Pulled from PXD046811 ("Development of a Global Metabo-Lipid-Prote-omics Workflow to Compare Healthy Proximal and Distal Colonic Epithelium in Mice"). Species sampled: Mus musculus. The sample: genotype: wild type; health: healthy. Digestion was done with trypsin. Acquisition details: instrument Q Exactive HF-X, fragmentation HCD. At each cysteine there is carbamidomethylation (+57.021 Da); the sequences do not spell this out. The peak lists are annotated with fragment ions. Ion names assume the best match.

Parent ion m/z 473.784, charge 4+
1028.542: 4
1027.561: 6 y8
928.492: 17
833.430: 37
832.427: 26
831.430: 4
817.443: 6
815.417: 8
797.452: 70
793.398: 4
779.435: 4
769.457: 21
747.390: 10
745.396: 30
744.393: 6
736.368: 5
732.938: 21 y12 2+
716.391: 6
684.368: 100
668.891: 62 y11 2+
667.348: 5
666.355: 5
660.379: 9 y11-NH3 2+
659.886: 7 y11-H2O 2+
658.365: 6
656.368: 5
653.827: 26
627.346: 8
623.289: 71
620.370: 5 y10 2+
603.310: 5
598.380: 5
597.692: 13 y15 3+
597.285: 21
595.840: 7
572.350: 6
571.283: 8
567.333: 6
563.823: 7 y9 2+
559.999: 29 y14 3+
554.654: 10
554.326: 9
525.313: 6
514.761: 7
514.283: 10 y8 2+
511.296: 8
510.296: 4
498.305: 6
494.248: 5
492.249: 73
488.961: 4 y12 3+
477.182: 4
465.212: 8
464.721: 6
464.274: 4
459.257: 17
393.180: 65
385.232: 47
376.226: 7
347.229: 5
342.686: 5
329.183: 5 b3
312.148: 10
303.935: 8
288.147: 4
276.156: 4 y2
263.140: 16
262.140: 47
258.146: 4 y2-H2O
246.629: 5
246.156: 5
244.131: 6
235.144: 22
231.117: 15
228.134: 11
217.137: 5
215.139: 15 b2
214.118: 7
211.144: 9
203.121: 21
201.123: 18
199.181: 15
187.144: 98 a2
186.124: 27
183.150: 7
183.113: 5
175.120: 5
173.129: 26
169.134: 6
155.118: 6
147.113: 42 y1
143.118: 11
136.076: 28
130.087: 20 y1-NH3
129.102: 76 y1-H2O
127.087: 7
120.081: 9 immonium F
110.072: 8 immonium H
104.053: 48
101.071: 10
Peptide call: TLNVKPLVTHRFPLEK (secure)
Modifications: none | Calculated monoisotopic mass: 1891.1044 Da | Matched intensity: 27% | Protein match: Sorbitol dehydrogenase (Sord, Q64442) | Species: Mus musculus | Neutral mass: 1891.107 Da
Probably co-isolated: LIRDEGLMVMDK, 3+, precursor 473.92. Ions: 262.140 [y2]; 393.180 [y3]; 492.249 [y4]; 498.305 [b4]; 623.289 [y5]; 627.346 [b5]; 684.368 [b6]; 793.398 [y7]; 797.452 [b7]; 928.492 [b8]